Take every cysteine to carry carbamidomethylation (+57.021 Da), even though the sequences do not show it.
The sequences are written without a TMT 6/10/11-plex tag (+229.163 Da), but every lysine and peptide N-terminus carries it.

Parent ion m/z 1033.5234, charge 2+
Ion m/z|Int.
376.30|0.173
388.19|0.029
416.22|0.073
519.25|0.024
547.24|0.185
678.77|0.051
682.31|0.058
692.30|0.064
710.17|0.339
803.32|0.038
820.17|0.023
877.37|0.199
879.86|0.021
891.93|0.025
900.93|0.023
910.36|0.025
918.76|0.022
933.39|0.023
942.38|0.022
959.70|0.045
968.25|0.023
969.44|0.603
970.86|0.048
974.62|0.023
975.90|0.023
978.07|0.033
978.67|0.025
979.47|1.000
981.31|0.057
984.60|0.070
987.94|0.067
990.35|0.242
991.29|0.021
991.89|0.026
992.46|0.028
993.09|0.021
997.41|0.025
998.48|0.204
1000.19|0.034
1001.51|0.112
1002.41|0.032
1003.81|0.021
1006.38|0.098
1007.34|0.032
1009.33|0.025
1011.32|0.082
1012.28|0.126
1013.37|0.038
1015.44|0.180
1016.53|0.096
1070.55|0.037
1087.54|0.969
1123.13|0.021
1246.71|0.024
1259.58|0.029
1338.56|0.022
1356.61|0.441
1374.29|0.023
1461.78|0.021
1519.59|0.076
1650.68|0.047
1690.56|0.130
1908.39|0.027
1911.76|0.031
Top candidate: WMYPGDGPLQSNDK - 98%
Modifications: only the fixed ones; Matched intensity: 56%; Cleavages seen: 9 of 13; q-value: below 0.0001; Protein match: Rabphilin-3A (Rph3a, P47708); Residues: 9-22; Precursor neutral mass: 2065.032 Da; Order not shown by the fragments: G5-D6, G7-P8, Q10-S11, N12-D13
Peak assignments: y(1) 376.30, a(1) 388.19, b(1) 416.22, a(2) 519.25, b(2) 547.24, y(11)++ 678.77, a(3) 682.31, b(3) 710.17, y(5)-NH3 803.32, y(6) 933.39, b(6) 979.47, y(8)-NH3 1070.55, y(8) 1087.54, b(9) 1246.71, y(10) 1259.58, y(11)-H2O 1338.56, y(11) 1356.61, b(11) 1461.78, y(12) 1519.59, y(13) 1650.68, b(13) 1690.56

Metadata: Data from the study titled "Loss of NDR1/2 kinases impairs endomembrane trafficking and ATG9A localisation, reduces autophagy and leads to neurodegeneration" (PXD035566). Biological source: Mus musculus. Experimental condition: strain: C57BL/6J background; material: hippocampus; time: postnatal day 20; extract: total proteome (phospho-enrichment flow-through), high-pH reversed-phase fraction; tmt mix: 5 control and 5 Ndr1/2 double knockout hippocampi; fraction: high-pH fraction 4. Protease for the digest: trypsin. Instrument = Orbitrap Eclipse; fragmentation = CID. MS2 resolution: low (0.5 m/z tolerance).